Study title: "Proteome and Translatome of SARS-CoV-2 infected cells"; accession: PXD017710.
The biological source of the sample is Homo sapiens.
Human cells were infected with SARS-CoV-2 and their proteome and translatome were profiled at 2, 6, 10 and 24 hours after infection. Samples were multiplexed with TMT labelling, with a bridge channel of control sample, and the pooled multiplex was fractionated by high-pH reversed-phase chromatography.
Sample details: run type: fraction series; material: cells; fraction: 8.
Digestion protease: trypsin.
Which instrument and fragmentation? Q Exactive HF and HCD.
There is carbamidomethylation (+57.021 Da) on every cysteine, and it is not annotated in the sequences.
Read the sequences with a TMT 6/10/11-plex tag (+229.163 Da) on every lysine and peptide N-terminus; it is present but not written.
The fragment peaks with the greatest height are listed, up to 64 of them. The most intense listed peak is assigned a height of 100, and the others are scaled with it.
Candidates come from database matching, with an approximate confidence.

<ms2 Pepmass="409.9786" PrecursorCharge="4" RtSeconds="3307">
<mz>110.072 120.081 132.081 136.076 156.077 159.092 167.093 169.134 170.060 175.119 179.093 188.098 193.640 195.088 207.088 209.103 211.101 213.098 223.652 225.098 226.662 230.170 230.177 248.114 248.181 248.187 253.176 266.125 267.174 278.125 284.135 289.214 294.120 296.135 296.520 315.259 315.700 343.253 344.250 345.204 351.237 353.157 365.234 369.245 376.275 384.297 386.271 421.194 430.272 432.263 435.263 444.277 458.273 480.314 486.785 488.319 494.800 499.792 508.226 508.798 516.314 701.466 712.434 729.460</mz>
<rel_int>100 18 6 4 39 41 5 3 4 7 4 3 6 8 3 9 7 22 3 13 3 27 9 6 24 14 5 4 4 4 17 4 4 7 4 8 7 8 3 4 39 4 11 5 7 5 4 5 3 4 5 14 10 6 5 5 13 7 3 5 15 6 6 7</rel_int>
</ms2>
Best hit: RFPVWTISHAGH
Confidence: 0.99
Elemental formula: C74[13C]4H114N21[15N]O17
Calculated monoisotopic mass: 1635.8837 Da
Error: +1.0 ppm
Share of listed intensity explained: 63%
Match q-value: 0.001
From protein: Lipid droplet-associated hydrolase (LDAH, Q9H6V9)
Residues: 74-85
Peak annotations: [(110.072, "immonium H"), (120.081, "immonium F"), (156.077, "y1+"), (159.092, "immonium W"), (193.640, "b1++"), (195.088, "y2-H2O+"), (207.088, "SH-H2O internal"), (209.103, "HA internal"), (211.101, "y4++"), (213.098, "y2+"), (225.098, "SH internal"), (230.170, "intact tag"), (266.125, "y3-H2O+"), (267.174, "b2++"), (278.125, "SHA-H2O internal"), (284.135, "y3+"), (296.135, "SHA internal"), (315.700, "b3++"), (353.157, "SHAG internal"), (365.234, "b4++"), (386.271, "b1+"), (421.194, "y4+"), (458.273, "b5++"), (499.792, "b6-H2O++"), (508.226, "y5+"), (508.798, "b6++"), (516.314, "b2-NH3+"), (701.466, "a4+"), (712.434, "b4-NH3+"), (729.460, "b4+")]